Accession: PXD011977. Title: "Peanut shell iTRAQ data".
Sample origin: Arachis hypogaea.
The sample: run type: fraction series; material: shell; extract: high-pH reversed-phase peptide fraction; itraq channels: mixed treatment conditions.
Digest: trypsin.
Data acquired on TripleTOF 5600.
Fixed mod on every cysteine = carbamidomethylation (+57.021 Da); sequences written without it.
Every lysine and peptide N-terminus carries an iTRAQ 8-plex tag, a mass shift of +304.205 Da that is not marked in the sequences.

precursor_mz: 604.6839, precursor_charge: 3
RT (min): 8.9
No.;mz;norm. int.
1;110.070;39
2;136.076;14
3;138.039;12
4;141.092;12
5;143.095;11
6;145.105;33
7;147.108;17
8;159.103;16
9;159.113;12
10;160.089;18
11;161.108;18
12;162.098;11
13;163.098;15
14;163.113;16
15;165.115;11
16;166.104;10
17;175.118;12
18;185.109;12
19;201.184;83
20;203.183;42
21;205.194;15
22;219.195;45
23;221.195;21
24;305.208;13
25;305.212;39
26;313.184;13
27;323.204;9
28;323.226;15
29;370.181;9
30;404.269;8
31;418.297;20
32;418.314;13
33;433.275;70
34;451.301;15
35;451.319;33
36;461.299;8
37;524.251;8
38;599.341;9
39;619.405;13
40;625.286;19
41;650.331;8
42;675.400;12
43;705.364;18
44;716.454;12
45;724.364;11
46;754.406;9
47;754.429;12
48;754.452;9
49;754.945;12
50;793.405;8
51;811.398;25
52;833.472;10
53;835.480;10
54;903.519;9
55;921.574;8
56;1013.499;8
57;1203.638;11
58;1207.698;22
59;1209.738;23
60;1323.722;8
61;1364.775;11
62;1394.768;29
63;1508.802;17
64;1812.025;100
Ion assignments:
451.319  y_1
921.574  y_5
461.299  y_5 2+
1323.722  y_9
1394.768  y_10
418.297  b_1
675.400  b_4
305.212  tag ion
Best hit: LAGESESNLRK
Estimated probability: 90%
Alternatives: -
Mods: only the fixed ones | Monoisotopic mass: 1811.0362 Da | Backbone bonds with an ion: 5 of 10 | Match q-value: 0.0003 | Observed mass: 1811.030 Da